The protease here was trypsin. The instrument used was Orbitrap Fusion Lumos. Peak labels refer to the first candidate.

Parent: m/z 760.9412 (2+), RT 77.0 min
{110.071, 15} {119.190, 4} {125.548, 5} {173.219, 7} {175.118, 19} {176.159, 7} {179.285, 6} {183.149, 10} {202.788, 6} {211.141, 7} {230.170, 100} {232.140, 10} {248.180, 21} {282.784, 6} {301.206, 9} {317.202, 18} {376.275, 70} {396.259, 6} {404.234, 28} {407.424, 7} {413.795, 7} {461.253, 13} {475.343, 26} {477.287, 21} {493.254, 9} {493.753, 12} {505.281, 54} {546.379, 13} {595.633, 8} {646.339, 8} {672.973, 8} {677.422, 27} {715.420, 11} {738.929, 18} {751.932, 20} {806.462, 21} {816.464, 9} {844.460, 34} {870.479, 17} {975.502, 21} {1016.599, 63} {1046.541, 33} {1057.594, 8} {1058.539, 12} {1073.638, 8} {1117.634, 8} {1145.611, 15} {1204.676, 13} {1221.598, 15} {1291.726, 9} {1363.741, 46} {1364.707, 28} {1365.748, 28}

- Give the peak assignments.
  - y1, 376.275
- y2, 475.343
- y3, 546.379
- y4, 677.422
- y5, 806.462
- y7, 1016.599
- y9, 1204.676
- b1, 317.202
- b2, 404.234
- b3, 505.281
- b5, 715.420
- b6, 844.460
- b7, 975.502
- b8, 1046.541
- b9, 1145.611
- a3, 477.287
- a6, 816.464
- precursor-H2O²⁺, 751.932
- whole tag, 230.170

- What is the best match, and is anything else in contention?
  [+229.1629]-SSTPIEMAVK[+229.1629] (0.99)

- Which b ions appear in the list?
  b1, b2, b3, b5, b6, b7, b8 and b9.

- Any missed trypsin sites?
  There are none.

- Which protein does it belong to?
  CTP synthase (CTPS2, A0ABI7W2S4), residues 264 to 273.

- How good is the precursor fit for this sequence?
  The error is -0.5 ppm relative to the theoretical m/z of 760.9416.